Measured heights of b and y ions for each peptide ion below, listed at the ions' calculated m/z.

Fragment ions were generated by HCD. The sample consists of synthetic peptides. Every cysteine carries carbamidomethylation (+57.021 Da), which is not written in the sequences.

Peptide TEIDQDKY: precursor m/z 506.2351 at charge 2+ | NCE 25
BEGIN PEAKS
{182.081, 11%} = y_1
{231.098, 100%} = b_2
{310.176, 7%} = y_2
{344.182, 7%} = b_3
{391.190, 7%} = y_6(2+)
{425.203, 6%} = y_3
{455.711, 2%} = y_7(2+)
{459.209, 3%} = b_4
{553.262, 8%} = y_4
{587.267, 1%} = b_5
{668.289, 36%} = y_5
{702.294, 4%} = b_6
{781.373, 85%} = y_6
{830.389, 3%} = b_7
{910.415, 7%} = y_7
END PEAKS

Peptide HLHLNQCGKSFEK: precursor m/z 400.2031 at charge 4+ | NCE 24
BEGIN PEAKS
{147.113, 100%} = y_1
{194.608, 29%} = b_3(2+)
{251.150, 59%} = b_2
{276.155, 17%} = y_2
{308.172, 64%} = b_5(2+)
{372.201, 43%} = b_6(2+)
{388.209, 76%} = b_3
{404.201, 20%} = y_10(3+)
{423.224, 14%} = y_3
{428.205, 10%} = y_7(2+)
{441.552, 22%} = b_11(3+)
{452.216, 14%} = b_7(2+)
{480.727, 29%} = b_8(2+)
{484.566, 26%} = b_12(3+)
{487.582, 18%} = y_12(3+)
{492.234, 22%} = y_8(2+)
{501.293, 13%} = b_4
{510.256, 72%} = y_4
{549.256, 79%} = y_9(2+)
{588.291, 12%} = b_10(2+)
{605.798, 30%} = y_10(2+)
{615.336, 11%} = b_5
{638.351, 11%} = y_5
{695.372, 10%} = y_6
{855.403, 10%} = y_7
END PEAKS

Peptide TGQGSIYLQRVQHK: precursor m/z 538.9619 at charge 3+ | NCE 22
BEGIN PEAKS
{147.113, 2%} = y_1
{159.076, 19%} = b_2
{287.135, 14%} = b_3
{344.156, 3%} = b_4
{398.233, 1%} = y_6(2+)
{454.775, 2%} = y_7(2+)
{536.307, 10%} = y_8(2+)
{592.849, 9%} = y_9(2+)
{636.365, 13%} = y_10(2+)
{664.875, 100%} = y_11(2+)
{728.905, 33%} = y_12(2+)
{734.886, 2%} = b_13(2+)
{757.415, 21%} = y_13(2+)
END PEAKS

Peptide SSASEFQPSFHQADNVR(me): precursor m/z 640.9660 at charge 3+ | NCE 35
BEGIN PEAKS
{175.071, 30%} = b_2
{189.135, 20%} = y_1
{246.108, 6%} = b_3
{288.203, 2%} = y_2
{333.140, 3%} = b_4
{402.246, 29%} = y_3
{427.217, 30%} = y_7(2+)
{500.752, 11%} = y_8(2+)
{517.273, 8%} = y_4
{544.268, 12%} = y_9(2+)
{588.310, 39%} = y_5
{592.794, 100%} = y_10(2+)
{716.369, 52%} = y_6
{730.357, 9%} = y_12(2+)
{794.879, 6%} = y_13(2+)
{838.395, 11%} = y_14(2+)
{853.427, 42%} = y_7
{873.913, 2%} = y_15(2+)
{1000.496, 13%} = y_8
{1087.528, 15%} = y_9
{1184.581, 88%} = y_10
END PEAKS

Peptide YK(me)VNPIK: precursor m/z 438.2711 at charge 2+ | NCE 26
BEGIN PEAKS
{147.113, 48%} = y_1
{260.150, 4%} = b_4(2+)
{260.197, 3%} = y_2
{306.181, 6%} = b_2
{308.676, 29%} = b_5(2+)
{356.739, 10%} = y_6(2+)
{357.250, 13%} = y_3
{365.218, 3%} = b_6(2+)
{405.250, 5%} = b_3
{471.293, 4%} = y_4
{519.293, 100%} = b_4
{570.361, 21%} = y_5
{616.345, 23%} = b_5
{729.429, 49%} = b_6
END PEAKS